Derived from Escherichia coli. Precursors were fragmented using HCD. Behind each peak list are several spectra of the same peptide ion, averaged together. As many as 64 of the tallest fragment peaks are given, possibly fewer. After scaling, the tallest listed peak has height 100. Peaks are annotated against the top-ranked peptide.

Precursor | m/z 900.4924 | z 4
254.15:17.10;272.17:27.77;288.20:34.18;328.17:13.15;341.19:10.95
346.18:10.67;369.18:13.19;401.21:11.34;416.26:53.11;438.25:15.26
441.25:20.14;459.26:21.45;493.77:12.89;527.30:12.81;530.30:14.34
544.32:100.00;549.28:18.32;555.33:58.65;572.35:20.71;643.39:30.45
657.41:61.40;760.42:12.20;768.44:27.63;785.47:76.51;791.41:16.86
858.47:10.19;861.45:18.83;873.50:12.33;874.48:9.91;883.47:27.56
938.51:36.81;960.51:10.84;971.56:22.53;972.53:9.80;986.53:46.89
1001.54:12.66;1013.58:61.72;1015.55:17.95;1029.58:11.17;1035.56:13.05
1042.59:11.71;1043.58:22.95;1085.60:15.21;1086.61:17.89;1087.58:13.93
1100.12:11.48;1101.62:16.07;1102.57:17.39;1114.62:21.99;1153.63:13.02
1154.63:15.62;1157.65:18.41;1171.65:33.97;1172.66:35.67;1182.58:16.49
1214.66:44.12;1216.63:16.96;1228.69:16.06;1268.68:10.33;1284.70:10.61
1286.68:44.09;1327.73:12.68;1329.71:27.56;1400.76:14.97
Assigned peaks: [(254.15, "internal-GTL-H2O"), (272.17, "internal-GTL"), (288.20, "y2"), (328.17, "internal-PFT-H2O"), (346.18, "internal-PFT"), (416.26, "y3"), (441.25, "b4-H2O"), (459.26, "b4"), (527.30, "y4-NH3"), (530.30, "internal-PFTLA"), (544.32, "y4"), (572.35, "b5"), (643.39, "b6"), (657.41, "y5"), (768.44, "y6-NH3"), (785.47, "y6"), (858.47, "b8"), (874.48, "b16^2"), (883.47, "y7-NH3"), (986.53, "b9"), (1013.58, "y8"), (1035.56, "b19-NH3^2"), (1085.60, "b10"), (1086.61, "b10 isotope"), (1114.62, "y9"), (1153.63, "y10-H2O"), (1154.63, "y10-NH3"), (1171.65, "y10"), (1172.66, "y10 isotope"), (1214.66, "b11"), (1268.68, "y11-H2O"), (1284.70, "b24-H2O^2"), (1286.68, "y11"), (1327.73, "b12")]
Peptide candidates:
- LPFTLATNQVEISPVHQ[Deamidated]PLLLDGTLDQLQQLR, probability 0.95
Calculated mass: 3597.9406 Da; Backbone bonds with an ion: 18 of 31; Protein: Oxidoreductase YdhF (ydhF, P76187); Organism: Escherichia coli